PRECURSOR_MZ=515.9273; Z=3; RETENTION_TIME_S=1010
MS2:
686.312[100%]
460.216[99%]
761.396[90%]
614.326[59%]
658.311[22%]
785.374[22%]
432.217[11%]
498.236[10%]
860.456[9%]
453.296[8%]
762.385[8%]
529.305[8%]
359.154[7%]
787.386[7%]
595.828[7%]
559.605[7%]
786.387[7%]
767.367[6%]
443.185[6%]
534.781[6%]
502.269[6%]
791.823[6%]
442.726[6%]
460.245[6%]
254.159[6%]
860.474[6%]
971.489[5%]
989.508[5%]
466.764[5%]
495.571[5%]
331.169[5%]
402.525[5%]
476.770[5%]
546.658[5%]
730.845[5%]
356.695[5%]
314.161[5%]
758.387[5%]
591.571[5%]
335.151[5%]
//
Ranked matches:
1) RSSEPEVFVRPQD: very strong, 99%
Modified residues: none
Elemental formula: C66H104N20O23
Explained intensity: 78%
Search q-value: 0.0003
Protein match: Seminal vesicle secretory protein 4 (Svs4, P18419)
Location: 49-61
Taxon: Mus musculus
Stretches of unproven order: R1-S3, V9-R10, P11-D13
Marked peaks: 254.159 = RP internal, 331.169 = b3+, 335.151 = b6-NH3++, 359.154 = y3+, 432.217 = a4+, 443.185 = b4-NH3+, 460.216 = b4+, 498.236 = y4-NH3+, 534.781 = y9-H2O++, 614.326 = y5+, 658.311 = a6+, 686.312 = b6+, 761.396 = y6+, 767.367 = b7-H2O+, 785.374 = b7+, 860.456 = y7+, 971.489 = y8-H2O+, 989.508 = y8+

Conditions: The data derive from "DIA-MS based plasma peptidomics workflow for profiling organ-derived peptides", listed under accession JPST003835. Biological source: Mus musculus. Conditions of this sample: material: muscle; extract: endogenous peptide extract. Protease: none. The experiment used timsTOF HT as its mass spectrometer.